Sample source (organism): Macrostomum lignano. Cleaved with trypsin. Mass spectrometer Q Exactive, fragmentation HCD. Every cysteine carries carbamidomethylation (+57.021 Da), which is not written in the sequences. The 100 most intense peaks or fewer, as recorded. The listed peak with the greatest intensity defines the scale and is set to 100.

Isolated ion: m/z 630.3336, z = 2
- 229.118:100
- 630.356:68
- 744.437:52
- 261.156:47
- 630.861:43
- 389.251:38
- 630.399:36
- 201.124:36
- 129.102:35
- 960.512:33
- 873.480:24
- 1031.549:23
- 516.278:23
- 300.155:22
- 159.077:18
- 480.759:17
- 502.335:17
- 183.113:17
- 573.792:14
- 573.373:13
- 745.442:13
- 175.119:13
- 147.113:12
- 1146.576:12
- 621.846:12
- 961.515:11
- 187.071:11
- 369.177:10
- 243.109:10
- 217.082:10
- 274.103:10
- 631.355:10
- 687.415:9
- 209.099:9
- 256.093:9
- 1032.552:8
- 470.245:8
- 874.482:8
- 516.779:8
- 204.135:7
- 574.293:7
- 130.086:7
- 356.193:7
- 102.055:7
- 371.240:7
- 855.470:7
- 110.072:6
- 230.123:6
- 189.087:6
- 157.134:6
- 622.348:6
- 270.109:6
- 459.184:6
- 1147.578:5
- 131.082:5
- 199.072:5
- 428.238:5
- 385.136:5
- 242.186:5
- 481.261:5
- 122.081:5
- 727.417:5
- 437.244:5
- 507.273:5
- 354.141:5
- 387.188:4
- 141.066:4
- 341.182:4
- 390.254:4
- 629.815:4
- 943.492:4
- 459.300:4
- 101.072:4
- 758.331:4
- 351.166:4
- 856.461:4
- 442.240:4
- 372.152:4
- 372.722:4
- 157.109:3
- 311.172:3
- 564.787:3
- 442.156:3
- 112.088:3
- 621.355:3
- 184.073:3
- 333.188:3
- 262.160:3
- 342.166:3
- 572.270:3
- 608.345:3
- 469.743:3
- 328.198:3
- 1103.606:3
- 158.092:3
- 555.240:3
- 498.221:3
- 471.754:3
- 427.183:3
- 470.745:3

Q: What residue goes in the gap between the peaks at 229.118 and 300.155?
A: The gap comes to 71.037. The residue that fits is alanine (A), residue mass 71.037.

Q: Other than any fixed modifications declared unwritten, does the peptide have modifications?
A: No modification to report.

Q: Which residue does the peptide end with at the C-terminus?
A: K = lysine.

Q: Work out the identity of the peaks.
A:
y1 +K 147.113
y2 +G 204.135
y3 +G 261.156
y4 +K 389.251
y5 +L 502.335
y6 +A 573.373
y7 +N 687.415
y8 +G 744.437
y8++ 372.722
y9 +E 873.480
y9++ 437.244
y10 +S 960.512
y10++ 480.759
y11 +A 1031.549
y11++ 516.278
y12 +D 1146.576
y12++ 573.792
b2 +LD 229.118
b3 +A 300.155
b4 +S 387.188
b8 758.331
y1-H2O 129.102
y1-NH3 130.086
y4-H2O 371.240
y8-NH3 727.417
y9-H2O 855.470
y9-NH3 856.461
y9-H2O++ 428.238
y10-NH3 943.492
y10-H2O++ 471.754
y11-H2O++ 507.273
y12-H2O++ 564.787
b4-H2O 369.177
b5-H2O 498.221
b6-H2O 555.240
a2 201.124
internal AS-CO 131.082
internal AS-H2O 141.066
internal AS 159.077
internal DA 187.071
internal SE-CO 189.087
internal SE-H2O 199.072
internal SE 217.082
internal LK 242.186
internal GNA 243.109
internal DAS-H2O 256.093
internal DAS 274.103
internal GNAL 356.193
internal EGNA 372.152
imm E 102.055
b2 isotope 230.123
y3 isotope 262.160
y4 isotope 390.254
y10++ isotope 481.261
y11++ isotope 516.779
y12++ isotope 574.293
y8 isotope 745.442
y9 isotope 874.482
y10 isotope 961.515
y11 isotope 1032.552
y12 isotope 1147.578

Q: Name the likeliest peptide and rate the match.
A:
1. LDASEGNALKGGK [99%]

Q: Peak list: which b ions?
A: b2, b3, b4 and b8.

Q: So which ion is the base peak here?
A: mz=229.118; ion=b2; description=the first 2 residues (LD), charge 1+

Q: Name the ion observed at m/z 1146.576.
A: That's y12 at m/z 1146.576, in other words the last 12 residues (DASEGNALKGGK), charge 1+.